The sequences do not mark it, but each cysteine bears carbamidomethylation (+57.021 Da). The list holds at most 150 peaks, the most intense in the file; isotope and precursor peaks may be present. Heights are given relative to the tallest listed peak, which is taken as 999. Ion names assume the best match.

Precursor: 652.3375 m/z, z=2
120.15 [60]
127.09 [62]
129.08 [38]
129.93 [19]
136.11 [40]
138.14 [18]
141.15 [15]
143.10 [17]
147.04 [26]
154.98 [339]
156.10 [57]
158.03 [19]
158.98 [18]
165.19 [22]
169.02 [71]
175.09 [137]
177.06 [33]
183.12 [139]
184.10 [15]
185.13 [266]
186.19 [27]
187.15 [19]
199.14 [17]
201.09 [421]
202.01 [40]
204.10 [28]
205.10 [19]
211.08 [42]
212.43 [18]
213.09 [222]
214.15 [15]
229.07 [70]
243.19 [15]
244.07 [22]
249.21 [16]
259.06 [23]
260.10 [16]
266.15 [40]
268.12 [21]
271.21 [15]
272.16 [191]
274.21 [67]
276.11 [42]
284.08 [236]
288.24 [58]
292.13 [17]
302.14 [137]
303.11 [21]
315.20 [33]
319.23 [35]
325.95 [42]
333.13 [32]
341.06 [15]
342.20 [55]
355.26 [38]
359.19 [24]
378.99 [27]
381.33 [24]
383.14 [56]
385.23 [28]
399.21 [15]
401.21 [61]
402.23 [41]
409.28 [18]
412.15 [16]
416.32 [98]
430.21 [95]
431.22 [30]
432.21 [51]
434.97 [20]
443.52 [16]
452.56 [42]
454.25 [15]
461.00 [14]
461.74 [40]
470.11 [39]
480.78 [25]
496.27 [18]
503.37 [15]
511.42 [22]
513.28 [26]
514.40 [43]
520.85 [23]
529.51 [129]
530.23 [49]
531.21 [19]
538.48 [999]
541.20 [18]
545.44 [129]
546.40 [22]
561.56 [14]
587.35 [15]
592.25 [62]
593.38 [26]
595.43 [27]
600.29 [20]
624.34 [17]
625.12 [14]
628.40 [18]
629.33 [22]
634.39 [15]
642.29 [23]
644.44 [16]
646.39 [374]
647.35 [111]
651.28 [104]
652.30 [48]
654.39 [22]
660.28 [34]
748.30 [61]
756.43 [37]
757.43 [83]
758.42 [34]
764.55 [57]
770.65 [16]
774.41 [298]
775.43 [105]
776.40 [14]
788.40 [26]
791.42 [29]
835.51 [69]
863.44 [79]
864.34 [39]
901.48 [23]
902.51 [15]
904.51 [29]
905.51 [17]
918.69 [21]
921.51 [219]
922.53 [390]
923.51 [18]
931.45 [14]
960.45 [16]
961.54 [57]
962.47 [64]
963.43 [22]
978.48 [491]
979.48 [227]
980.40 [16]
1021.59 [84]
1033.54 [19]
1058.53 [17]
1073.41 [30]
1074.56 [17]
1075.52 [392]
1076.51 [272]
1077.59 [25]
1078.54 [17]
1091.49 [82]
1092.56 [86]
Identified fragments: 175.09 y1 +R, 288.24 y2 +I, 416.32 y3 +Q, 545.44 y4 +E, 646.39 y5 +T, 774.41 y6 +Q, 921.51 y7 +F, 978.48 y8 +G, 1075.52 y9 +P, 538.48 y9 2+, 229.07 b2 +EV, 383.14 b4 +PG, 530.23 b5 +F, 629.33 y5-NH3, 756.43 y6-H2O, 757.43 y6-NH3, 904.51 y7-NH3, 961.54 y8-NH3, 529.51 y9-H2O 2+, 211.08 b2-H2O, 201.09 a2, 355.26 a4, 120.15 imm F, 531.21 b5 M+1, 546.40 y4 M+1, 647.35 y5 M+1, 758.42 y6-NH3 M+1, 775.43 y6 M+1, 905.51 y7-NH3 M+1, 979.48 y8 M+1, 1076.51 y9 M+1
Top hit: EVPGFQTEQIR - 0.99
Elemental formula: C57H90N16O19
Calculated monoisotopic mass: 1302.6568 Da
Matched intensity: 49%
Bonds covered: 9 of 10
Measured neutral mass: 1302.660 Da
Order taken from the database: E1-V2

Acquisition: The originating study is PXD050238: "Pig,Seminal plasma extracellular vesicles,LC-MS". The sample was sourced from Sus scrofa domesticus. The sample: strain: Yorkshire; material: seminal plasma extracellular vesicles; extract: ultracentrifugation-isolated vesicles, urea lysis, FASP trypsin digest. The proteins were cleaved with trypsin. Acquisition: HCD on Orbitrap Fusion. The fragment scans are low resolution (about ±0.5 m/z).